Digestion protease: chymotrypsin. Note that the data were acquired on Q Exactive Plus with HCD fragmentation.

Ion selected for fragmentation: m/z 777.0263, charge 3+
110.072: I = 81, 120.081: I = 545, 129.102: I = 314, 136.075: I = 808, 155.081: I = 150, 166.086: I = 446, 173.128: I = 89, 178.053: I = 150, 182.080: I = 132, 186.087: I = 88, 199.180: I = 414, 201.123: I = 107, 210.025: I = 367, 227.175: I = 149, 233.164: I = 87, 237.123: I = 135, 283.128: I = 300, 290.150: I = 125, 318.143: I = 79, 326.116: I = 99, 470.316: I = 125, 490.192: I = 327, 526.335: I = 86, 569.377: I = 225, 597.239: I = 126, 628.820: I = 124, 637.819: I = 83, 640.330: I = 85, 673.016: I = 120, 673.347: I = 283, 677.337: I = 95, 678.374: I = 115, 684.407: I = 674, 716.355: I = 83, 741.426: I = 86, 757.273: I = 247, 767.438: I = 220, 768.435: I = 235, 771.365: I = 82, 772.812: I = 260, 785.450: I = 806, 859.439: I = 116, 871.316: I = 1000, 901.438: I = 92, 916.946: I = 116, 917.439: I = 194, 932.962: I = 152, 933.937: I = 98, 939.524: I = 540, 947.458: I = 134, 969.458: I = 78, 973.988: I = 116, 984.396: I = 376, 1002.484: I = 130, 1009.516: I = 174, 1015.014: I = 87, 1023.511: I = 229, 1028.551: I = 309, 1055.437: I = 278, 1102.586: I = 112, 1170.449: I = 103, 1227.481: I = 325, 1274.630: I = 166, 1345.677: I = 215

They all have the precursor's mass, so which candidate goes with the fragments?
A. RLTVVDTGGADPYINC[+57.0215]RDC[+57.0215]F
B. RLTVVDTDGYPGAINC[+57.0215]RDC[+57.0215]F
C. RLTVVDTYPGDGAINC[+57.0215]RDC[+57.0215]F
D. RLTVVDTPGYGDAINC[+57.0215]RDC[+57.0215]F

D. Counting the matched b and y ions gives 14 for A, 17 for B, 19 for C and 21 for D.

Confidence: 99%
Annotated peaks:
Imm-F 120.081
Imm-Y 136.075
int(PG) 155.081
y_1 166.086
int(TV-CO) 173.128
int(TV) 201.123
int(PGY) 318.143
y_2 326.116
b_4 470.316
int(PGYGD) 490.192
b_5 569.377
y_4 597.239
b_12-H2O 2+ 628.820
b_12 2+ 637.819
b_13 2+ 673.347
b_6 684.407
y_5 757.273
b_7-H2O 767.438
b_7-NH3 768.435
parent-NH3 3+ 771.365
y_13 2+ 772.812
b_7 785.450
y_6 871.316
b_9 939.524
y_7 984.396
b_18 2+ 1002.484
y_8 1055.437
b_10 1102.586
y_9 1170.449
y_10 1227.481
b_12 1274.630
b_13 1345.677